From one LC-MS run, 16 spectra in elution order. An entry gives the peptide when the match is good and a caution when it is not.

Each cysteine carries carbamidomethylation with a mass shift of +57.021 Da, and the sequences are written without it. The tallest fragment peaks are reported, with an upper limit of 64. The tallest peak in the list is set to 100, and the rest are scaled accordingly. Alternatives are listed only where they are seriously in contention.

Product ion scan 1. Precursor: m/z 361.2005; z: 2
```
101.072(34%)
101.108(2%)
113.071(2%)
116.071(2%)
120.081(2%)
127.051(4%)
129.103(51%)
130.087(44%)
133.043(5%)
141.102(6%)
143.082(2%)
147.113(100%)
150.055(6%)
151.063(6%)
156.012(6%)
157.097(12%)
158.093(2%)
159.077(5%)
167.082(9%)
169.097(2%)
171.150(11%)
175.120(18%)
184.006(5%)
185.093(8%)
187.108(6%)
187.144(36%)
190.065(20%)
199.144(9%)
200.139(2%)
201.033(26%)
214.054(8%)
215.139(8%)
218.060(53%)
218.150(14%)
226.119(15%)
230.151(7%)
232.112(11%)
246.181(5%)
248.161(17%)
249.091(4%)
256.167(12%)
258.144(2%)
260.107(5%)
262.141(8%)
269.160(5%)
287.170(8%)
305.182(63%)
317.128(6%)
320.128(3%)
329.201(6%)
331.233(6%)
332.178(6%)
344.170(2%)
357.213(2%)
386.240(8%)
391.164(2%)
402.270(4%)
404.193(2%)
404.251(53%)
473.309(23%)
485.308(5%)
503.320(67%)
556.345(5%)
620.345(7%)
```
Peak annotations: y1 +K = 147.11, y2 +A = 218.15, y3 +L = 331.23, y4 +A = 402.27, y5 +A = 473.31, y6 +M[+15.9949] = 620.35, b2 +TM[+15.9949] = 249.09, b3 +A = 320.13, b4 +A = 391.16, y1-H2O = 129.10, y1-NH3 = 130.09, y2-H2O = 200.14, y6-CH4SO = 556.35, b2-CH4SO = 185.09, precursor-CH4SO 2+ = 329.20, internal-AAL = 256.17, imm. K = 101.11
Top candidate: TM[+15.9949]AALAK [fairly high]
Order not shown by the fragments: none

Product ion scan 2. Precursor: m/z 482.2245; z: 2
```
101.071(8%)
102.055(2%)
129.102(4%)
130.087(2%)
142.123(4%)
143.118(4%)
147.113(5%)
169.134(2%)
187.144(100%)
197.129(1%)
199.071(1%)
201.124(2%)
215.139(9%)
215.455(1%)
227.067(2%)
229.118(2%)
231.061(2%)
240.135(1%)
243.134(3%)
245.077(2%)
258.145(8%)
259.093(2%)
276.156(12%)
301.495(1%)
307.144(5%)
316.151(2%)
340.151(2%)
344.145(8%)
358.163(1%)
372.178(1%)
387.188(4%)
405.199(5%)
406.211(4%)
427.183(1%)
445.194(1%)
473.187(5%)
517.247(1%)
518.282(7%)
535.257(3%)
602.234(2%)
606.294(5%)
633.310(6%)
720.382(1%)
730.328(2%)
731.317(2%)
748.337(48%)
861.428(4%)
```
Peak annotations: y1 +K = 147.11, y2 +C = 307.14, y3 +V = 406.21, y4 +E = 535.26, y5 +A = 606.29, b2 +ED = 245.08, b3 +L = 358.16, y1-H2O = 129.10, y1-NH3 = 130.09, y4-H2O = 517.25, b2-H2O = 227.07, b3-H2O = 340.15, a1 = 102.06
Top candidate: EDLAEVCK [fairly high]
Protein's organism: Gallus gallus
Order not shown by the fragments: E1-D2

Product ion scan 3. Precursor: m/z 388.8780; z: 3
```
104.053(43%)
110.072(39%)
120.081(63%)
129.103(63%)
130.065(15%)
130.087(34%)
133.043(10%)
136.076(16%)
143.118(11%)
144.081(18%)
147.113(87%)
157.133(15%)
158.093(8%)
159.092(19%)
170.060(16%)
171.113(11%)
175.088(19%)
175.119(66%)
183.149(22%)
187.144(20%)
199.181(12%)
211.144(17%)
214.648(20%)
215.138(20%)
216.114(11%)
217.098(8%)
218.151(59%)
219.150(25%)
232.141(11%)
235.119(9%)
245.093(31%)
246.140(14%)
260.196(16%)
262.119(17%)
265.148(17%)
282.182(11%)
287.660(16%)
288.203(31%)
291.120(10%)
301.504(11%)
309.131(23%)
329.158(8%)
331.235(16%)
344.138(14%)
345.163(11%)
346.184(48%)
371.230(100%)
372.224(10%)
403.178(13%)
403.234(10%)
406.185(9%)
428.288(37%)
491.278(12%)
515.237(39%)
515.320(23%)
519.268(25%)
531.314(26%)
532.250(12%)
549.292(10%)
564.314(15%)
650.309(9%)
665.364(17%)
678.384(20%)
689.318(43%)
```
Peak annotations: y1 +K = 147.11, y2 +A = 218.15, y3 +L = 331.24, y4 +P = 428.29, y4 2+ = 214.65, y5 +S = 515.32, b3 +GNH = 309.13, b4 +P = 406.19, b5 +I = 519.27, b6 +M = 650.31, y1-H2O = 129.10, y1-NH3 = 130.09, b3-H2O = 291.12, internal-PLA = 282.18, imm. M = 104.05, imm. H = 110.07
Top candidate: GNHPIMSPLAK [high]
Protein's organism: Gallus gallus
Order not shown by the fragments: G1-H3

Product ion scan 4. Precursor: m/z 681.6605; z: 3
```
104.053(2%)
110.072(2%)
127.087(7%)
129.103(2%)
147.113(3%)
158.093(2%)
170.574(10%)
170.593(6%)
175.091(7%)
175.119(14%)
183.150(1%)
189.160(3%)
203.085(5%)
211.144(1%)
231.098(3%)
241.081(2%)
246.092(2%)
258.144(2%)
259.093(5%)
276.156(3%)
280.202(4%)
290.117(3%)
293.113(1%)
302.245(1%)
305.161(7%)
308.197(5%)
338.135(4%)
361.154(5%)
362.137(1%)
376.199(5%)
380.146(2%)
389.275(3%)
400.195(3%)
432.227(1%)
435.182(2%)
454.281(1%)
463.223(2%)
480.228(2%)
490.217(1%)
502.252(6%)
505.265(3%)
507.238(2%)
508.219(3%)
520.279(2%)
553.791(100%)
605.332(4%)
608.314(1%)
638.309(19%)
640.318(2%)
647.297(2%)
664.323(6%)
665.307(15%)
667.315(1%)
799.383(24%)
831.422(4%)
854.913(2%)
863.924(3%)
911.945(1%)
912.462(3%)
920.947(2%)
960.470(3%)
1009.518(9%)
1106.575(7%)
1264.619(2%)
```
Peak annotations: none
Top candidate: none found

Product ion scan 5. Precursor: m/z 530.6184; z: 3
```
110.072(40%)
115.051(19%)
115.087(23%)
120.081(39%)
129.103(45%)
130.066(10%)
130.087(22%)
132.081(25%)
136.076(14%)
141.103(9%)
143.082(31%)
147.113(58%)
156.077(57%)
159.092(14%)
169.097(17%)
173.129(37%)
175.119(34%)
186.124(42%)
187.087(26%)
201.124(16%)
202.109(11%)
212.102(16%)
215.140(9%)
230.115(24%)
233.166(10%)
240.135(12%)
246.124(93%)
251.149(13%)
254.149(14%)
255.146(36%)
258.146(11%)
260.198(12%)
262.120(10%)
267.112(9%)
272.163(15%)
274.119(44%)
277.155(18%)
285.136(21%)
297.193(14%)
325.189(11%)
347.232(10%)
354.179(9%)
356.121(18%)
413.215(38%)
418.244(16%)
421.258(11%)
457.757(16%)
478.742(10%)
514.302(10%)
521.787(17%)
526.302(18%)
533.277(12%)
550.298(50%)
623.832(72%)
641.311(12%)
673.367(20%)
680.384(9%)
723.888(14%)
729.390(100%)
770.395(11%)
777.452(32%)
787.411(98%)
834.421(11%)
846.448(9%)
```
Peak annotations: none
Top candidate: unidentified

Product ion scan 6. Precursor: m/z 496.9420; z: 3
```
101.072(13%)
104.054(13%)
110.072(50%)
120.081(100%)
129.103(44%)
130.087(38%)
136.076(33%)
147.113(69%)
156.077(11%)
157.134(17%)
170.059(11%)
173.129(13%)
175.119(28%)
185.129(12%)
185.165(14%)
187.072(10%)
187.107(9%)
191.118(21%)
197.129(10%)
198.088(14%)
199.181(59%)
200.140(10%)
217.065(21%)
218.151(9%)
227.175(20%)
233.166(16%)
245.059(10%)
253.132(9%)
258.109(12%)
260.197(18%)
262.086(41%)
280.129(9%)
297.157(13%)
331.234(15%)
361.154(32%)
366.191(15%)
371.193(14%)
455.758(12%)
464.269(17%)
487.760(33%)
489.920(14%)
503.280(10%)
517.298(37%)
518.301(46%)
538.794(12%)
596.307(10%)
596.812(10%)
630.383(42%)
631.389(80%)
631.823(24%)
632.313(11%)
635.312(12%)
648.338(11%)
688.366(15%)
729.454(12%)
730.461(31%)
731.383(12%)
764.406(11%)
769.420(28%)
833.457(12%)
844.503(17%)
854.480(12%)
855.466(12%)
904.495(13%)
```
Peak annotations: none
Top candidate: unassigned
Several fragments fit a peptide of similar m/z: M[+15.9949]NVLADALK, charge 2, m/z 495.77; its peaks: y1 = 147.11, y2 = 260.20, b2 = 262.09, y3 = 331.23, b3 = 361.15, y5 = 517.30, y6 = 630.38, y7 = 729.45

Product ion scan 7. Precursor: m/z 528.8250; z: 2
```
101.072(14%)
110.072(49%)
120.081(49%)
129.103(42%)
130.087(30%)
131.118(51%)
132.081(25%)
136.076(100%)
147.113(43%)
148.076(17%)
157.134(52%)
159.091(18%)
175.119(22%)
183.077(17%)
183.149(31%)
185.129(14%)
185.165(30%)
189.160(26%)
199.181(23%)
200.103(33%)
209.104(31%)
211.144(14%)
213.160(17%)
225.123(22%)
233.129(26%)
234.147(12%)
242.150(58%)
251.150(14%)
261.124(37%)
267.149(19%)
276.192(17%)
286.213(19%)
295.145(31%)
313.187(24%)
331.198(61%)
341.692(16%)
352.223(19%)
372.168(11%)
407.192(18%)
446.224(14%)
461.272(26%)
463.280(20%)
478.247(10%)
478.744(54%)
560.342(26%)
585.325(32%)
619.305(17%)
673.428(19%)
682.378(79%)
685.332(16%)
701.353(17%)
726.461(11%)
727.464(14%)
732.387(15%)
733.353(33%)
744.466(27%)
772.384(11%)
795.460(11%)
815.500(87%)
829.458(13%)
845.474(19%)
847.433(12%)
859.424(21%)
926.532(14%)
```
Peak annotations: y1 +K = 147.11, y4 +SNL = 461.27, y5 +V = 560.34, y6 +L = 673.43, y7 +A = 744.47, y8 +A = 815.50, b2 +LQ = 242.15, b3 +A = 313.19, y1-H2O = 129.10, y1-NH3 = 130.09, y9-NH3 = 926.53, y9-H2O 2+ = 463.28, b2-NH3 = 225.12, imm. Q = 101.07
Top candidate: LQAALVSNLK [high]
Protein's organism: Gallus gallus
Order not shown by the fragments: L1-Q2, S7-L9

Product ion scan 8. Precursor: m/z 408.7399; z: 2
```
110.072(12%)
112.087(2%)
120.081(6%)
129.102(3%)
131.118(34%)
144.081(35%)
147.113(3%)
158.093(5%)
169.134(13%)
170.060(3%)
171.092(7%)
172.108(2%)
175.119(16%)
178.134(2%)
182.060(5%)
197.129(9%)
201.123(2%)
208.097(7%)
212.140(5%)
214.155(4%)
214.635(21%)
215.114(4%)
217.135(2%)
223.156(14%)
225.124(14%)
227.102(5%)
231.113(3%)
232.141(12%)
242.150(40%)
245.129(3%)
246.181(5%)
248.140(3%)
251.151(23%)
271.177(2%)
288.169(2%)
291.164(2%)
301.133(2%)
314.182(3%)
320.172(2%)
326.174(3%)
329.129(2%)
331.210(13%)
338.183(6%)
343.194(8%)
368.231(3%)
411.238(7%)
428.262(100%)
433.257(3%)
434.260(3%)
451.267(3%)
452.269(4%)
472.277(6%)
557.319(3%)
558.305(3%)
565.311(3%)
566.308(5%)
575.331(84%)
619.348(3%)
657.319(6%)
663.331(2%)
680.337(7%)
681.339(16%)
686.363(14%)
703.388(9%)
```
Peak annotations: y1 +R = 175.12, y2 +G = 232.14, y3 +V = 331.21, y4 +P = 428.26, y4 2+ = 214.64, y5 +F = 575.33, y5 2+ = 288.17, y6 +Q = 703.39, b2 +LQ = 242.15, y1-NH3 = 158.09, y2-NH3 = 215.11, y3-NH3 = 314.18, y4-NH3 = 411.24, y5-NH3 = 558.31, y6-NH3 = 686.36, b2-NH3 = 225.12, a2 = 214.16, internal-PV-CO = 169.13, internal-PV = 197.13, internal-FP-CO = 217.14, internal-FP = 245.13, imm. R-NH3 = 112.09, imm. F = 120.08
Top candidate: LQFPVGR [fairly high]
Order not shown by the fragments: none

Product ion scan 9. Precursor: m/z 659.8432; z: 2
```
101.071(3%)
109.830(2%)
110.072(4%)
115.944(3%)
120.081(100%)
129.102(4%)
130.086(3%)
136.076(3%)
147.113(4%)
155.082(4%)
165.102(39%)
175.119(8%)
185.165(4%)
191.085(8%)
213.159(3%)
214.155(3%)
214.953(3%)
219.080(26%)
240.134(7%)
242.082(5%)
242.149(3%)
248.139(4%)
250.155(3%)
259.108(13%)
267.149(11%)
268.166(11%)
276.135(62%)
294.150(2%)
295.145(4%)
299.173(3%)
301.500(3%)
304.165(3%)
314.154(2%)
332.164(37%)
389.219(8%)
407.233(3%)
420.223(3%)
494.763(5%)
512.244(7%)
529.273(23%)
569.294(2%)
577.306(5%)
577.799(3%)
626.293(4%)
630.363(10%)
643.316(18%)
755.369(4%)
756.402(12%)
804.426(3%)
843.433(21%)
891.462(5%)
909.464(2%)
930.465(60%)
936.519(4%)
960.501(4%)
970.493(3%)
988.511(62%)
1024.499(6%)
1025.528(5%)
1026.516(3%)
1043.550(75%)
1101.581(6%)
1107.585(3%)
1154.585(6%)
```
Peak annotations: y1 +R = 175.12, y2 +E = 304.17, y4 +PQ = 529.27, y5 +N = 643.32, y6 +L = 756.40, y7 +S = 843.43, y8 +S = 930.47, y9 +L = 1043.55, b2 +FQ = 276.14, b3 +L = 389.22, y4-NH3 = 512.24, y5-NH3 = 626.29, y9-NH3 = 1026.52, y10-NH3 = 1154.59, y10-H2O 2+ = 577.31, y10-NH3 2+ = 577.80, b2-NH3 = 259.11, a2 = 248.14, internal-QL-CO = 214.16, internal-QL = 242.15, imm. Q = 101.07, imm. F = 120.08
Top candidate: FQLSSLNPQER [high]
Order not shown by the fragments: F1-Q2, P8-Q9
Likely co-fragmented peptide: M[+15.9949]ALPSSSPLWSK, charge 2, m/z 660.34; its peaks: y1 = 147.11, b2 = 219.08, b3 = 332.16, y3 = 420.22, y5 = 630.36, y7 = 804.43, y8 = 891.46, y9 = 988.51

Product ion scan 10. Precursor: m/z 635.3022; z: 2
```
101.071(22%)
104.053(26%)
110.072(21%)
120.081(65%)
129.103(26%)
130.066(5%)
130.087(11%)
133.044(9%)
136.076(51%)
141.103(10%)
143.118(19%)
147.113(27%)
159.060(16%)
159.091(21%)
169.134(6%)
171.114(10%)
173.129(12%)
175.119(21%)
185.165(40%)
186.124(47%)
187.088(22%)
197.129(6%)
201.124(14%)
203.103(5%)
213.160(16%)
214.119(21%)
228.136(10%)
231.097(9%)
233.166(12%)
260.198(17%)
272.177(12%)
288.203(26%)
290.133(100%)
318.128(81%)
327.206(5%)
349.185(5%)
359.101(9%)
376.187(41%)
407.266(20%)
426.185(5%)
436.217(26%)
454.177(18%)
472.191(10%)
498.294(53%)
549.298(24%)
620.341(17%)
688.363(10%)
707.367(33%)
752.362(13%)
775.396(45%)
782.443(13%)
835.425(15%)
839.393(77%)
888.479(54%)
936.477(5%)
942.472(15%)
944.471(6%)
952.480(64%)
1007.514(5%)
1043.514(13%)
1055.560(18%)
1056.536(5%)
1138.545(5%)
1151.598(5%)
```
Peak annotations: y1 +R = 175.12, y2 +L = 288.20, y6 = 752.36, y7 +S = 839.39, y8 +I = 952.48, b2 +MW = 318.13, y6-CH4SO = 688.36, y7-CH4SO = 775.40, y8-CH4SO = 888.48, a2 = 290.13, imm. M = 104.05, imm. W = 159.09
Top candidate: MWISTTM[+15.9949]DLR [fairly high]
Protein's organism: Gallus gallus
Order not shown by the fragments: M1-W2, T5-D8

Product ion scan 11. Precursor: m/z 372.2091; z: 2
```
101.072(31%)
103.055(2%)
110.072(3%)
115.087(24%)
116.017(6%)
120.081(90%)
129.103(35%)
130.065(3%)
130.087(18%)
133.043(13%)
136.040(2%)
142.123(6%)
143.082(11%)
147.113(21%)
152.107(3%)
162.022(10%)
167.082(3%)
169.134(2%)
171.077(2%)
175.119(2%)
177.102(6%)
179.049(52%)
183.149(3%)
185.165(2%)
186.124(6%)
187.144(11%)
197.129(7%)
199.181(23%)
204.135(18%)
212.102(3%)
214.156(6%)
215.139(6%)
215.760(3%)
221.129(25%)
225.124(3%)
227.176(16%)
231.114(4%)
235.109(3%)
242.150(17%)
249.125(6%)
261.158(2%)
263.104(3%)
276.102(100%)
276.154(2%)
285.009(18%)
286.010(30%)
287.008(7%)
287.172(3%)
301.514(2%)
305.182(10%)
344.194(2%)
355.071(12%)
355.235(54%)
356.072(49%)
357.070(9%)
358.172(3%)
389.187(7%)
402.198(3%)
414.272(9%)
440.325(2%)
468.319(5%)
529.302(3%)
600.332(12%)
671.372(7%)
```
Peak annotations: y1 +C = 179.05, y2 +P = 276.10, y3 +L = 389.19, b3 +ALG = 242.15, b4 +I = 355.24, b5 +L = 468.32, a3 = 214.16, a5 = 440.33, imm. C(cam) = 133.04
Top candidate: ALGILPC [very low]; else ALGLLPC [very low]; else ALGIIPC [very low]
The sequence fits with Ile and with Leu.

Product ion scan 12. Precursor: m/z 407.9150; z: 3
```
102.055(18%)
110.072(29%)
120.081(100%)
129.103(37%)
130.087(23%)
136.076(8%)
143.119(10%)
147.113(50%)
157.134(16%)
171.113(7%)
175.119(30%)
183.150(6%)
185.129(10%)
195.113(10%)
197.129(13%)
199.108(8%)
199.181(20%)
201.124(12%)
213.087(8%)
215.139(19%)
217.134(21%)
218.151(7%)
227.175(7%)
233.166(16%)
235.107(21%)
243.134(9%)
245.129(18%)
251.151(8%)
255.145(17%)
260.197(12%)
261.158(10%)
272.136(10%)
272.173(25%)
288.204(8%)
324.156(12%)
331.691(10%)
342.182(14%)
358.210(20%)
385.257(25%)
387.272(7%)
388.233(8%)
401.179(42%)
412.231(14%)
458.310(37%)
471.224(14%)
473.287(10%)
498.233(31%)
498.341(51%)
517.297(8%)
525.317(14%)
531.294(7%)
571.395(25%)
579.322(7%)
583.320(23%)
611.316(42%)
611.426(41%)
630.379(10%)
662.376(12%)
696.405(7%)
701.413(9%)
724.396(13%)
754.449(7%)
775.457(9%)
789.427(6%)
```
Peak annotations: y1 +R = 175.12, y2 +P = 272.17, y3 +L = 385.26, y4 +L = 498.34, y5 +L = 611.43, b2 +RD = 272.14, b3 +E = 401.18, b4 +P = 498.23, b5 +I = 611.32, b6 +L = 724.40, y2-NH3 = 255.15, a5 = 583.32, a6 = 696.41, imm. E = 102.06
Top candidate: RDEPILLLPR [high]
Order not shown by the fragments: R1-D2

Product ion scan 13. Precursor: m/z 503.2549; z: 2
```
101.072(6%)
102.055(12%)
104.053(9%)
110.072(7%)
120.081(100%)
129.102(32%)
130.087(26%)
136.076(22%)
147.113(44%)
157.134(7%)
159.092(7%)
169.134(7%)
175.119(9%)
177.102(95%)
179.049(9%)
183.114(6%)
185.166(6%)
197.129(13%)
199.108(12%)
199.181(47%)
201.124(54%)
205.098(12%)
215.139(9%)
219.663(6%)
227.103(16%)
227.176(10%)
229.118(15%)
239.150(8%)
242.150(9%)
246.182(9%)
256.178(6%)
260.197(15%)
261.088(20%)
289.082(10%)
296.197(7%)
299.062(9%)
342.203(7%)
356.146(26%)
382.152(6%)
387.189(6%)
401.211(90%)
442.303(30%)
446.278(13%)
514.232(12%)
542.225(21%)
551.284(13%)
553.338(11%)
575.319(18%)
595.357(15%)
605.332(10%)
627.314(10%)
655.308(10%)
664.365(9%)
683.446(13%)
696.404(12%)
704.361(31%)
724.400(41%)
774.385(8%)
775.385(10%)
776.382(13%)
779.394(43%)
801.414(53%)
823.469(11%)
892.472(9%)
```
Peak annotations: y1 +K = 147.11, y2 +L = 260.20, y3 +W = 446.28, y4 +E = 575.32, y5 +E = 704.36, y6 +P = 801.41, y6 2+ = 401.21, b2 +GF = 205.10, y1-H2O = 129.10, y1-NH3 = 130.09, b5-H2O = 542.23, a2 = 177.10, internal-PE-CO = 199.11, internal-PE = 227.10, internal-PEE = 356.15, internal-PEEWL = 655.31, imm. E = 102.06, imm. F = 120.08, imm. W = 159.09
Top candidate: GFPEEWLK [fairly high]
Order not shown by the fragments: G1-F2

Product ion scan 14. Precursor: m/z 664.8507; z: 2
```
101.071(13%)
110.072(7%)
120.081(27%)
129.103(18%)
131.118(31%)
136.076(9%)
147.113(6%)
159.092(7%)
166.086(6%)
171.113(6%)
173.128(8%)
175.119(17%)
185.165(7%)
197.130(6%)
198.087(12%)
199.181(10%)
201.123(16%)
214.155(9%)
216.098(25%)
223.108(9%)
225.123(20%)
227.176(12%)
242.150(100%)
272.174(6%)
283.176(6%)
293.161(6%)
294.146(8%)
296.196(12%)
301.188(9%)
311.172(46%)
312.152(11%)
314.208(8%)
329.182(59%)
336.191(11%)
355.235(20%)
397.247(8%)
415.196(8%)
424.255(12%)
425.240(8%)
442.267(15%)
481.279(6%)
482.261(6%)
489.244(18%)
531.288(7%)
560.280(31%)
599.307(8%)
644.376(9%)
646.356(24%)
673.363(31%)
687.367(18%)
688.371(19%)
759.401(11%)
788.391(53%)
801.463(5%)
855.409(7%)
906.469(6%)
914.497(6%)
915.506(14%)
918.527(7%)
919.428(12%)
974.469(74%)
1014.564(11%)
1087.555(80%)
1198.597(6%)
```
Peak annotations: y1 +R = 175.12, y4 +GQE = 489.24, y5 +A = 560.28, y6 +I = 673.36, y7 +D = 788.39, y8 +W = 974.47, y9 +L = 1087.56, b2 +LQ = 242.15, b3 +L = 355.24, y3-NH3 = 415.20, y10-NH3 = 1198.60, y10-H2O 2+ = 599.31, b2-NH3 = 225.12, a2 = 214.16, imm. Q = 101.07, imm. W = 159.09
Top candidate: LQLWDIAGQER [high]
Order not shown by the fragments: L1-Q2, G8-E10
Likely co-fragmented peptide: GVQDRPQCFFDIEINR, charge 3, m/z 665.33; its peaks: y4 = 531.29, y5 = 644.38, y6 = 759.40, y7 = 906.47

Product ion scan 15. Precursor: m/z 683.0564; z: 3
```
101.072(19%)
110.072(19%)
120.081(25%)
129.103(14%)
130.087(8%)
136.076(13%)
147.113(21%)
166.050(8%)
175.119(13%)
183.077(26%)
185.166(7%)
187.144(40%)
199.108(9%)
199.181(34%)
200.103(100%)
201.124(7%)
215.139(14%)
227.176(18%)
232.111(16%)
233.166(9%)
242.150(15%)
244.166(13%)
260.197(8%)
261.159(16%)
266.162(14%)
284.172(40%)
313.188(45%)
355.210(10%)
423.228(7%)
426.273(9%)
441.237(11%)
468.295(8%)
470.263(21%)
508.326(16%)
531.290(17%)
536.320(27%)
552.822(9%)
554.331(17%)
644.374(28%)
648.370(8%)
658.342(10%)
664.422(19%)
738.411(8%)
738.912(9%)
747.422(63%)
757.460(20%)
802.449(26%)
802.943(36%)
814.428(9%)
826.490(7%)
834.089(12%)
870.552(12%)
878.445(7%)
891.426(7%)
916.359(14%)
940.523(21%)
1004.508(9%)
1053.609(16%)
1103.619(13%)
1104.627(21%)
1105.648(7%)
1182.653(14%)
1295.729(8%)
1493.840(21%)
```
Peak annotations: none
Top candidate: no peptide assigned

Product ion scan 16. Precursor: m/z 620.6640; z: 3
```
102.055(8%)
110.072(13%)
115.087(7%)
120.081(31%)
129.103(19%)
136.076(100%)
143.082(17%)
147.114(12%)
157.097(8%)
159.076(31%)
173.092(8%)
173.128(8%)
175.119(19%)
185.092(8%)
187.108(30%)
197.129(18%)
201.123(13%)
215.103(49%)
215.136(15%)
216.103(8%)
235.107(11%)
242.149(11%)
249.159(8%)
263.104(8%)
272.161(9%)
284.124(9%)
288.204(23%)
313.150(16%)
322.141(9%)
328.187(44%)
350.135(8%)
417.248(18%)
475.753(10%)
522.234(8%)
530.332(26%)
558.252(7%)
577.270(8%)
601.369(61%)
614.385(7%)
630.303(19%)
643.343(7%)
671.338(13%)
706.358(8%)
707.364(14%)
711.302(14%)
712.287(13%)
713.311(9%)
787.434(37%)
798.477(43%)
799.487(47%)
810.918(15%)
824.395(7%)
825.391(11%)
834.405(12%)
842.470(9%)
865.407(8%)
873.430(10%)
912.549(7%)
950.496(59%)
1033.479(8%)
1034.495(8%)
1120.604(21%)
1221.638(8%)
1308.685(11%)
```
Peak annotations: none
Top candidate: no reliable match

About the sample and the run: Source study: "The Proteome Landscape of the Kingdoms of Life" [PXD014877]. Sample conditions: organism: Gallus gallus; fraction: high-pH fraction 7. Enzyme used for proteolysis: trypsin. Instrument and fragmentation method: Q Exactive, HCD.